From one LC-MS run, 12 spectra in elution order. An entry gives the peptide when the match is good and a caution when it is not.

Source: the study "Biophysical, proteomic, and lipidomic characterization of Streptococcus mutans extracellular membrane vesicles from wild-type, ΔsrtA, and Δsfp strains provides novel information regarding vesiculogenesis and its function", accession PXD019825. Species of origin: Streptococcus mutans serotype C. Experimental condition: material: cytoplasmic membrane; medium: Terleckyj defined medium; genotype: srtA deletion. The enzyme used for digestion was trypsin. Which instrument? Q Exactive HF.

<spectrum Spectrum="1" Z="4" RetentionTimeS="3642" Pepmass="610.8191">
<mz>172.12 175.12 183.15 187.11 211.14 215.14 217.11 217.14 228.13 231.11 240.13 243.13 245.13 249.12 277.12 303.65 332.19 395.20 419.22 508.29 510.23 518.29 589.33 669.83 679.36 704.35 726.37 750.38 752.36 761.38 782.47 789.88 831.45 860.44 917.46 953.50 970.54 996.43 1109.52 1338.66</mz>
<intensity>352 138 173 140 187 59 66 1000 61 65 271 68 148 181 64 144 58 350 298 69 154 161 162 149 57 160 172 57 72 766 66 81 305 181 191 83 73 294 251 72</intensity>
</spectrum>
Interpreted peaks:
175.12	y1
395.20	y3
510.23	y4
752.36	y6
996.43	y8
1109.52	y9
1338.66	y11
669.83	y11²⁺
726.37	y12²⁺
831.45	y14²⁺
245.13	b2
217.14	a2
183.15	PI-CO internal
211.14	PI internal
215.14	IT internal
243.13	IE internal
249.12	EF-CO internal
277.12	EF internal
Candidate: MIEFEKPIITKIDENKDYGR selected as M+1
Conf.: 0.99
Close rivals: none close
Calculated monoisotopic mass: 2438.2515 Da
Backbone bonds with an ion: 10 of 19
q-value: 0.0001
From protein: DNA-directed RNA polymerase subunit alpha (rpoA, Q8DS36)
Neutral mass: 2439.247 Da (M+1 peak)

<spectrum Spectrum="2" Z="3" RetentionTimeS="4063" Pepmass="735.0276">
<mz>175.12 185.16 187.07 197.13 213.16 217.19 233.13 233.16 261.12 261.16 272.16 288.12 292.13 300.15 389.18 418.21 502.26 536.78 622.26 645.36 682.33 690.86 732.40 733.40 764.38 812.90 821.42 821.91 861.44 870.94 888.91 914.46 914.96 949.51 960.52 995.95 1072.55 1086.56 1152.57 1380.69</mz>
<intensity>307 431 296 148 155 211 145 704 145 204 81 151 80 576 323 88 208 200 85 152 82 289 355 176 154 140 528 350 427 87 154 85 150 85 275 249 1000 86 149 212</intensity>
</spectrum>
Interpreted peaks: none
Candidate: no confident match
Neutral mass: 2202.061 Da

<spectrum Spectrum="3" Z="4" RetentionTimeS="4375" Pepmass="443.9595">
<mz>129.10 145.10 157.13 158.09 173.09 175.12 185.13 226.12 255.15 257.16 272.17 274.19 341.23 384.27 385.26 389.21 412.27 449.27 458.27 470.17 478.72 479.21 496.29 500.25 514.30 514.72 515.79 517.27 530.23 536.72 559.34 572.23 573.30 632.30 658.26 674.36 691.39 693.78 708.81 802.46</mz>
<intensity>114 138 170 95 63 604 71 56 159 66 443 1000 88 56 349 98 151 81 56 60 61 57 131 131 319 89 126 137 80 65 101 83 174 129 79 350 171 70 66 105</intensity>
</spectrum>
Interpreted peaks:
175.12	y1
274.19	y2
389.21	y3
517.27	y4
632.30	y5
708.81	y12²⁺
185.13	b2
158.09	y1-NH3
257.16	y2-NH3
500.25	y4-NH3
157.13	a2
Candidate: LATATVNLGFDDQDVR with a calcium ion in place of two protons (+37.947 Da); the site is not settled
Conf.: 0.40
Close rivals: none close
Neutral mass: 1771.809 Da

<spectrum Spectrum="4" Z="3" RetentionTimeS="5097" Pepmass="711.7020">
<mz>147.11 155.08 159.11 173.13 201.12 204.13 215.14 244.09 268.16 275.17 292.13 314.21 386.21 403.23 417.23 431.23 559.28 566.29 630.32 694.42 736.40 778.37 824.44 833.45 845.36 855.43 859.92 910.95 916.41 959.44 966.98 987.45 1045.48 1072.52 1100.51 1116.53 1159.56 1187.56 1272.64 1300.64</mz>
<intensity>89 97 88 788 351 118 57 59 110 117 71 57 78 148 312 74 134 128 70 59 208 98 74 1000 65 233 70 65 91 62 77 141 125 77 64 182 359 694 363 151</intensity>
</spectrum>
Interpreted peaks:
147.11	y1
204.13	y2
275.17	y3
403.23	y4
566.29	y5
833.45	y8
417.23	y8²⁺
859.92	y17²⁺
966.98	y19²⁺
201.12	b2
314.21	b3
1045.48	b10
1187.56	b12
1300.64	b13
386.21	y4-NH3
173.13	a2
1159.56	a12
1272.64	a13
155.08	PG internal
215.14	LT internal
268.16	IPG internal
292.13	YQ internal
431.23	PGLY internal
559.28	PGLYQ internal
630.32	PGLYQA internal
Candidate: TVLTYGTGTEAAIPGLYQAGK with a sodium ion in place of a proton (+21.982 Da); the site is not settled
Conf.: 0.90
Close rivals: none close
From protein: Penicillin-binding protein PBP1A (pbp1a, A0AAX1K0V0)
Neutral mass: 2132.084 Da

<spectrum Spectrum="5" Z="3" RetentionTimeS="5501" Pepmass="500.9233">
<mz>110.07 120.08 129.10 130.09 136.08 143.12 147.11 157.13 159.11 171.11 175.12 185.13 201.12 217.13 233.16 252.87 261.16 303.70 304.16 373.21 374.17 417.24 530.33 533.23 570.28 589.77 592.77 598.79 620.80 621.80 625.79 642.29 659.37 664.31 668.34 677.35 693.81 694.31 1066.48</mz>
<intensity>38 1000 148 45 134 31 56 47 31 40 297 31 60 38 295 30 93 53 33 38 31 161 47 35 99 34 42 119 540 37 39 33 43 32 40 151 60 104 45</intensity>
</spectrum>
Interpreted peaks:
175.12	y1
304.16	y2
417.24	y3
530.33	y4
659.37	y5
570.28	y9²⁺
620.80	y10²⁺
677.35	y11²⁺
261.16	b2
668.34	y11-H2O²⁺
233.16	a2
120.08	imm(F)
Candidate: FLTTIEDELIER plus a sodium ion in place of a proton (+21.982 Da), site not determined
Conf.: 0.90
Close rivals: none close
From protein: Aspartate--tRNA ligase 2 (aspS2, Q8DRV9)
Neutral mass: 1499.748 Da

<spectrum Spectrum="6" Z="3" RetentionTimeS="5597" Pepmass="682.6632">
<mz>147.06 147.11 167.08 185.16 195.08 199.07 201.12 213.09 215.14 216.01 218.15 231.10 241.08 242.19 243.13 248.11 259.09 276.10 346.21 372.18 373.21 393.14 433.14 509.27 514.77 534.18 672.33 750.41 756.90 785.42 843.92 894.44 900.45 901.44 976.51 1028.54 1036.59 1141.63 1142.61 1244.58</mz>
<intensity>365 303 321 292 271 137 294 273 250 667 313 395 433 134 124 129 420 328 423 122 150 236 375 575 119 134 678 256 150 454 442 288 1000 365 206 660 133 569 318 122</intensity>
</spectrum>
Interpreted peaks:
147.11	y1
218.15	y2
346.21	y4
509.27	y5
672.33	y6
785.42	y7
900.45	y8
1028.54	y9
514.77	y9²⁺
1141.63	y10
756.90	y13²⁺
843.92	y14²⁺
894.44	y15²⁺
259.09	b2
534.18	b4
201.12	y2-NH3
241.08	b2-H2O
231.10	a2
215.14	EI-CO internal
242.19	LK internal
243.13	EI internal
248.11	TC(pam)-CO internal
276.10	TC(pam) internal
372.18	EEI internal
433.14	C(pam)EE internal
Candidate: EETC(pam)EEILKDLYYGAAK
Conf.: 0.90
Close rivals: none close
Calculated monoisotopic mass: 2044.9663 Da
Backbone bonds with an ion: 12 of 16
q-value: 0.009
From protein: Probable nitronate monooxygenase (fabK, A0AAX1K2D7)
Neutral mass: 2044.968 Da

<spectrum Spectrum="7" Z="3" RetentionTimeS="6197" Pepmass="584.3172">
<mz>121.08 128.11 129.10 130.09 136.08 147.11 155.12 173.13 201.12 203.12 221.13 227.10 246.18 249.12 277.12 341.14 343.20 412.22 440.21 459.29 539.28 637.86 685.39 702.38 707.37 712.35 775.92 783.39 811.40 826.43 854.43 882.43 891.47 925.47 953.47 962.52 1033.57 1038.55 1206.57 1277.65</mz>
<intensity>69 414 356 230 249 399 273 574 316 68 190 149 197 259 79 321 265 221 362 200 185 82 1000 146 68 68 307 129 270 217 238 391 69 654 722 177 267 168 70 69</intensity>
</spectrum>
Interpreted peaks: none
Candidate: no peptide assigned
Neutral mass: 1749.930 Da

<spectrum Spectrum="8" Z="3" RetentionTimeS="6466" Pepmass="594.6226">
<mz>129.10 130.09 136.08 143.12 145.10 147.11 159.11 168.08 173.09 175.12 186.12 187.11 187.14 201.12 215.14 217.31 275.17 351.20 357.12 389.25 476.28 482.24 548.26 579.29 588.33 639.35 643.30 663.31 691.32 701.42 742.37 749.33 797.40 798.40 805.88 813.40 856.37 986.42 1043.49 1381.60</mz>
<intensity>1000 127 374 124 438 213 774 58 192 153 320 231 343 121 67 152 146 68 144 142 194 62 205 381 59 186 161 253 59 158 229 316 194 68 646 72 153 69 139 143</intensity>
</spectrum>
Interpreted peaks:
147.11	y1
351.20	y3
482.24	y4
579.29	y5
1381.60	y12
691.32	y12²⁺
187.11	b2
856.37	b8
129.10	y1-H2O
130.09	y1-NH3
159.11	a2
Candidate: SVTIGFDNTFVPMGFK, carrying a sodium ion in place of a proton (+21.982 Da) at an undetermined site
Conf.: 0.40
Close rivals: none close
Neutral mass: 1780.846 Da

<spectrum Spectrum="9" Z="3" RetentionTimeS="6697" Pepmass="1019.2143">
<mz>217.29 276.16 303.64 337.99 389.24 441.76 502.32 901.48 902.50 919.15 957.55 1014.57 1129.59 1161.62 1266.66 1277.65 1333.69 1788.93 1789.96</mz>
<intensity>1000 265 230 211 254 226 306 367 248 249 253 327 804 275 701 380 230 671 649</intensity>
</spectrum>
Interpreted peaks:
276.16	y2
389.24	y3
502.32	y4
957.55	y9
1129.59	y11
1266.66	y12
901.48	b7
1014.57	b8
1161.62	b9
1333.69	b24²⁺
1788.93	y17-H2O
1789.96	y17-NH3
Candidate: RFEQVLQIFSQAEVLHGDGTSPILLEK selected as M+1
Conf.: 0.90
Close rivals: none close
Calculated monoisotopic mass: 3053.6186 Da
Backbone bonds with an ion: 9 of 26
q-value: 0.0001
From protein: Trk system potassium uptake protein TrkA (IGS65_000925, A0AAX1K3D4)
Neutral mass: 3054.621 Da (M+1 peak)

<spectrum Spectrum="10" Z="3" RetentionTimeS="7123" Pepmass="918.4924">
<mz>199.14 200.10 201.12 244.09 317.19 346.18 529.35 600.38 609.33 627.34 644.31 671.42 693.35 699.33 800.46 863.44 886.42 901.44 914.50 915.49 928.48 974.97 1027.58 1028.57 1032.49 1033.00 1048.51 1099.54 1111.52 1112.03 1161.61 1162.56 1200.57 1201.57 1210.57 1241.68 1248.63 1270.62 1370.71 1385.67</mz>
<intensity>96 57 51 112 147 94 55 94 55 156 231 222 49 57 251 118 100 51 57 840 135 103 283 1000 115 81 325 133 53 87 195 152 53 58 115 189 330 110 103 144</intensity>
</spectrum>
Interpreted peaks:
317.19	y3
529.35	y5
600.38	y6
671.42	y7
800.46	y8
915.49	y9
1028.57	y10
1241.68	y12
1370.71	y13
199.14	b2
627.34	b6
928.48	b9
1270.62	b13
609.33	b6-H2O
200.10	AQ internal
244.09	EN internal
Candidate: VVAQQTPGFVGADLENVLN(deam)EAALVAAR
Conf.: 0.98
Close rivals: none close
Calculated monoisotopic mass: 2752.4396 Da
Backbone bonds with an ion: 13 of 26
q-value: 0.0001
From protein: ATP-dependent zinc metalloprotease FtsH (ftsH, A0AAX1K1F0)
Neutral mass: 2752.455 Da

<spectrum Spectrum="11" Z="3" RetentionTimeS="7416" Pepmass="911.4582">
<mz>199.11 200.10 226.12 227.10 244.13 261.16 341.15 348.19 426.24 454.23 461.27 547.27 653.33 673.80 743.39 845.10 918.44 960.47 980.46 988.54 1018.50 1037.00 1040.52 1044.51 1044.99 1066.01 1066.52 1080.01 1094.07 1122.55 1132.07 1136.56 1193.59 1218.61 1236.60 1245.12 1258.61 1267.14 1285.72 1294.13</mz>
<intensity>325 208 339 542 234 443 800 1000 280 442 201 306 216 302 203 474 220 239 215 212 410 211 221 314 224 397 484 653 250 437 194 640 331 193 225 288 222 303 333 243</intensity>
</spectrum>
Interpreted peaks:
261.16	y2
348.19	y3
461.27	y4
988.54	y10
1285.72	y13
1040.52	y19²⁺
1218.61	y22²⁺
1267.14	y23²⁺
845.10	y23³⁺
200.10	b3
653.33	b7
1066.52	b10
244.13	y2-NH3
918.44	y17-NH3²⁺
1258.61	y23-NH3²⁺
1294.13	y24-NH3²⁺
226.12	GAP internal
341.15	PEN internal
454.23	PENI internal
Candidate: AGAPENIVQWIETPSIANTGALISNK plus a potassium ion in place of a proton (+37.956 Da), site not determined
Conf.: 0.40
Close rivals: none close
Neutral mass: 2731.353 Da

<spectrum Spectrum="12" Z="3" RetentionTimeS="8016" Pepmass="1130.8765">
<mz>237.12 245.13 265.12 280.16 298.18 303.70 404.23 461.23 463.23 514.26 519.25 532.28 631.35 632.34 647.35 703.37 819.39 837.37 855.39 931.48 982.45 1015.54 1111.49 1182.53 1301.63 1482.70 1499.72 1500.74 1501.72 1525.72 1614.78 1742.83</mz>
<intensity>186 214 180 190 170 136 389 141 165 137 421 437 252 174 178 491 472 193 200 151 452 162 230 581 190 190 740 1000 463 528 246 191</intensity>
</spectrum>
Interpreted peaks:
404.23	y3
519.25	y4
632.34	y5
703.37	y6
931.48	y8
1500.74	y14
1614.78	y15
1742.83	y16
265.12	b2
855.39	b8
1482.70	y14-H2O
837.37	b8-H2O
237.12	a2
280.16	PSL-H2O internal
298.18	PSL internal
631.35	PSLYAV internal
Candidate: TYTEGFGVPSLYAVYQNPTGNAEN(deam)IALDWAK
Conf.: 0.75
Close rivals: TYTEGFGVPSLYAVYQN(deam)PTGNAENIALDWAK, probability 0.10
From protein: Ketol-acid reductoisomerase (NADP(+)) (ilvC, Q8DW43)
Neutral mass: 3389.608 Da